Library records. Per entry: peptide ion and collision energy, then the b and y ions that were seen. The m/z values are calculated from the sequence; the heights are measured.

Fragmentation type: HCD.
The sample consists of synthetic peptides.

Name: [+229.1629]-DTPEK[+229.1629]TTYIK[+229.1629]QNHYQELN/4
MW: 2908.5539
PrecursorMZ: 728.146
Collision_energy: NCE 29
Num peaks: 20
133.061 250 y1+
246.145 114 y2+
345.197 159 b1+
446.245 45 b2+
503.246 45 y4+
515.303 45 b5++
565.827 45 b6++
616.350 114 b7++
622.371 272 b10+++
665.057 295 b11+++
672.340 45 b4+
697.882 114 b8++
703.072 885 b12+++
748.758 999 b13+++
754.424 68 b9++
803.112 295 b14+++
822.113 23 y16+++
845.799 159 b15+++
888.813 250 b16+++
926.507 23 b17+++

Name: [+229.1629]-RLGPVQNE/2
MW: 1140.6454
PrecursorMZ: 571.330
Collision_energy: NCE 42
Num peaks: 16
148.060 290 y1+
262.103 280 y2+
327.218 579 b4++
376.753 390 b5++
386.271 350 b1+
390.162 80 y3+
440.782 999 b6++
497.803 450 b7++
499.355 50 b2+
556.377 140 b3+
586.283 40 y5+
643.305 30 y6+
653.430 200 b4+
752.498 430 b5+
756.389 50 y7+
880.557 170 b6+

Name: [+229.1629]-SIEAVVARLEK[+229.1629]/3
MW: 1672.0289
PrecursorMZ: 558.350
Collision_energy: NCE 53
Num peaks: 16
253.163 40 y2++
317.202 480 b1+
376.276 380 y1+
423.274 30 y5++
430.286 320 b2+
505.318 220 y2+
528.324 20 b8++
557.861 30 y8++
559.329 999 b3+
618.402 140 y3+
630.366 809 b4+
729.434 310 b5+
828.503 130 b6+
899.540 20 b7+
944.609 20 y6+
1114.715 10 y8+